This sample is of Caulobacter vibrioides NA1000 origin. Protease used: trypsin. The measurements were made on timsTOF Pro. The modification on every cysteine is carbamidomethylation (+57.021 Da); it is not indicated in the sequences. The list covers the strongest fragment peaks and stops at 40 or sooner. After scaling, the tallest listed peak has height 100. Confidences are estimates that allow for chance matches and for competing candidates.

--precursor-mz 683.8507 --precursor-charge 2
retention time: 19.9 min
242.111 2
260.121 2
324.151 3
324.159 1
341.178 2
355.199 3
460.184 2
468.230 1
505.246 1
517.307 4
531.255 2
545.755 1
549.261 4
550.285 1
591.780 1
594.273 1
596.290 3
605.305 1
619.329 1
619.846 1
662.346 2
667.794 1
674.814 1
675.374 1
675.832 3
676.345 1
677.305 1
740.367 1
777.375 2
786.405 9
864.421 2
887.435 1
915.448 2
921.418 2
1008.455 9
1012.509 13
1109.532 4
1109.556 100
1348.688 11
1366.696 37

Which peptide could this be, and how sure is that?
EKPPEPGDTAVAR (0.99)

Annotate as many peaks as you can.
b3 (355.199), y5 (517.307), y12(2+) (619.329), y8 (786.405), y9 (915.448), y10 (1012.509), y11 (1109.556), p (1366.696)

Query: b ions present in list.
b3.

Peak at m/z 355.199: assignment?
m/z 355.199 = b3; the first 3 residues (EKP), charge 1+.

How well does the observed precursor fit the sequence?
-1.5 ppm, based on a calculated m/z of 683.8517.

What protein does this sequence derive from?
Parvulin-like PPIase (CCNA_03163, A0A0H3CAX1), residues 32 to 44.